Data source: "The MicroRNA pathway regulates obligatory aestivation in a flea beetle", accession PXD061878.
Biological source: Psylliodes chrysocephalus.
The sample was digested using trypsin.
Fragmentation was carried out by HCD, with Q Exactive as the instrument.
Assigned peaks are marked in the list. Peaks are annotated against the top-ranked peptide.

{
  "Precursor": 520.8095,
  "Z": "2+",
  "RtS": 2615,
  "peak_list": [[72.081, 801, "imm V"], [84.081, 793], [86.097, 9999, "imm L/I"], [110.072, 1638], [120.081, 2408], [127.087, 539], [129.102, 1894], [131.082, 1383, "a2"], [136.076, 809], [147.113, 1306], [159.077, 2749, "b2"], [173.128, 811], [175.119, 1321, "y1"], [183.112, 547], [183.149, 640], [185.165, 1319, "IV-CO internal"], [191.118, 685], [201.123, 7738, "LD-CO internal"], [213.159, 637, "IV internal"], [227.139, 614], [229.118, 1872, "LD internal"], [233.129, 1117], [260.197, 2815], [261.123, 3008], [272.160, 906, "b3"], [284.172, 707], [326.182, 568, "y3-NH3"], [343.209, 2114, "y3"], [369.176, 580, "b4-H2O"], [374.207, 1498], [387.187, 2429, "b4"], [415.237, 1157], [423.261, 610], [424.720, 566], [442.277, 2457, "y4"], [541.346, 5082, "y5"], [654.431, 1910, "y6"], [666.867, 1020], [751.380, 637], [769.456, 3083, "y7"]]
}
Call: SALDIVVPAR 99%
Modifications: none
Formula: C46H81N13O14
Matched intensity: 65%
Bond coverage: 7 of 9
Species: Psylliodes chrysocephalus
Neutral mass: 1039.604 Da